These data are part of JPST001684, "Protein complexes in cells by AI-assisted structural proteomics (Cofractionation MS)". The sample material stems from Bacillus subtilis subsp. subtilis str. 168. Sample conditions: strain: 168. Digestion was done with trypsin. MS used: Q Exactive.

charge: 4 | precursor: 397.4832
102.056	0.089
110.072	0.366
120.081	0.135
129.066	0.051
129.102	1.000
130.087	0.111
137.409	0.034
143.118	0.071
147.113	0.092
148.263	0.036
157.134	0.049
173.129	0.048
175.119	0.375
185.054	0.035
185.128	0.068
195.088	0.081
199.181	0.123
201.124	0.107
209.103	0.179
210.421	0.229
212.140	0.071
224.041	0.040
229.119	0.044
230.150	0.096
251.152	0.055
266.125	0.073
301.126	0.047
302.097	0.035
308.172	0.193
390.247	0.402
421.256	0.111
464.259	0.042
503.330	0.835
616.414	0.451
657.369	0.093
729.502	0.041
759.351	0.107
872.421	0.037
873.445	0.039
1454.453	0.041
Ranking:
1. VTKVEDDALILSKR (prob. 0.90)
Mods: none; Calculated monoisotopic mass: 1585.9039 Da; Precursor mass error: -0.1 ppm; Explained intensity: 39%; Protein match: Small ribosomal subunit protein bS1 homolog (ypfD, P38494); Residues: 71-84; Stretches of unproven order: V1-T2, K3-A8, S12-K13
Peak assignments:
503.33  y4
616.41  y5
390.25  y3
175.12  y1
201.12  b2
102.06  imm(E)
173.13  a2
729.50  y6
302.10  internal DDA